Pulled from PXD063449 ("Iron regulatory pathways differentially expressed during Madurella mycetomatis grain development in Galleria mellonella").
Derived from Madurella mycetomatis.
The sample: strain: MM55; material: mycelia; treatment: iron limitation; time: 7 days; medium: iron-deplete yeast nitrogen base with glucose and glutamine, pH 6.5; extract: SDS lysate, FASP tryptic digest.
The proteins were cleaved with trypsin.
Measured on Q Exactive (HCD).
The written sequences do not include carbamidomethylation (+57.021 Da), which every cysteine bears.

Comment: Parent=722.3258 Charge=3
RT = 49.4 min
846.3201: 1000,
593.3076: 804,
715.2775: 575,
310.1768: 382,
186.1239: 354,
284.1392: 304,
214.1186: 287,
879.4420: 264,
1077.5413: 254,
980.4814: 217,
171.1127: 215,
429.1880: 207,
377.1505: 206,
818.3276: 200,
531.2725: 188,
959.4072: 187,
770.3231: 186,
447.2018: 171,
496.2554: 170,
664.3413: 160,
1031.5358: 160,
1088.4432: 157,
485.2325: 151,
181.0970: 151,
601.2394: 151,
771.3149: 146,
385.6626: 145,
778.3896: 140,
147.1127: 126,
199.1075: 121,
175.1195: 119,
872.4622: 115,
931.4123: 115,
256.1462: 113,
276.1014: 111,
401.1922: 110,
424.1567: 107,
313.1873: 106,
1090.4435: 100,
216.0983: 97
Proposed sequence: SGFHGDNMLEPTTNAPWYK
Estimated probability: 90%
Next best: none
Modified residues: none
Elemental formula: C97H137N25O30S
Bond coverage: 14 of 18
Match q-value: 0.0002
Source protein: Elongation factor 1-alpha (A0A6B9ESN0)
Protein positions: 148-166
Taxon: Madurella mycetomatis
Neutral mass: 2163.956 Da
Cleavage: one end was not made by the enzyme
Residues whose order the peaks leave open: S1-H4, G5-D6
Ions assigned: 147.1127 -> y1, 310.1768 -> y2, 496.2554 -> y3, 593.3076 -> y4, 664.3413 -> y5, 778.3896 -> y6, 879.4420 -> y7, 980.4814 -> y8, 1077.5413 -> y9, 429.1880 -> b4, 601.2394 -> b6, 715.2775 -> b7, 846.3201 -> b8, 959.4072 -> b9, 1088.4432 -> b10, 401.1922 -> a4, 818.3276 -> a8, 931.4123 -> a9, 171.1127 -> int. PT-CO, 181.0970 -> int. PT-H2O, 199.1075 -> int. PT, 216.0983 -> int. TN, 256.1462 -> int. PW-CO, 284.1392 -> int. PW, 424.1567 -> int. HGDN, 447.2018 -> int. PWY, 485.2325 -> int. PTTNA